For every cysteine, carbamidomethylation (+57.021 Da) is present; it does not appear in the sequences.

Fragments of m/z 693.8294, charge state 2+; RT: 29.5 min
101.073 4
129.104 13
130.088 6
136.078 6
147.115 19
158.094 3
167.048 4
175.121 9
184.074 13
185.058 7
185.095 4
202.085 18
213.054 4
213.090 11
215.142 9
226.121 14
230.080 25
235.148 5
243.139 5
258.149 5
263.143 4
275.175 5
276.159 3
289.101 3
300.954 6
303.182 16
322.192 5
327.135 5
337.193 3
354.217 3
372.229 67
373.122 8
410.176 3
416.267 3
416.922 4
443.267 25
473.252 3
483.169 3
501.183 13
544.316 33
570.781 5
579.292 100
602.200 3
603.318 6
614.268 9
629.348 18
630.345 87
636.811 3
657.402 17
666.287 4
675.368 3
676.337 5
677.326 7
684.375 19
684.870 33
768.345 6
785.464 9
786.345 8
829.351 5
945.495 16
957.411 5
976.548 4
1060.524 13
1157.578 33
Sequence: NDPDCQITAPQK - 99%
Elemental formula: C56H91N17O22S
Mass error: +14.2 ppm
Matched intensity: 62%
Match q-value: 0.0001
Protein's organism: Carnobacterium maltaromaticum
Neutral mass: 1385.644 Da
What each peak is:
  147.12 y1
  275.18 y2
  372.23 y3
  443.27 y4
  544.32 y5
  657.40 y6
  785.46 y7
  945.50 y8
  473.25 y8(2+)
  1060.52 y9
  1157.58 y10
  579.29 y10(2+)
  636.81 y11(2+)
  230.08 b2
  327.14 b3
  602.20 b5
  129.10 y1-H2O
  130.09 y1-NH3
  258.15 y2-NH3
  354.22 y3-H2O
  570.78 y10-NH3(2+)
  213.05 b2-NH3
  202.09 a2
  185.10 internal DP-CO
  213.09 internal DP
  215.14 internal IT
  226.12 internal PQ
  289.10 internal CQ
  373.12 internal PDC
  501.18 internal PDCQ
  614.27 internal PDCQI
  101.07 immonium Q

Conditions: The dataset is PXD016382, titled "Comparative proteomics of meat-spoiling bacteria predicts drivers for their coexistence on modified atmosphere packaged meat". Conditions of this sample: material: bacterial cells; medium: meat simulation medium; time: exponential growth phase. Proteolysis was carried out with trypsin. How were the spectra acquired? On Q Exactive HF-X, using HCD.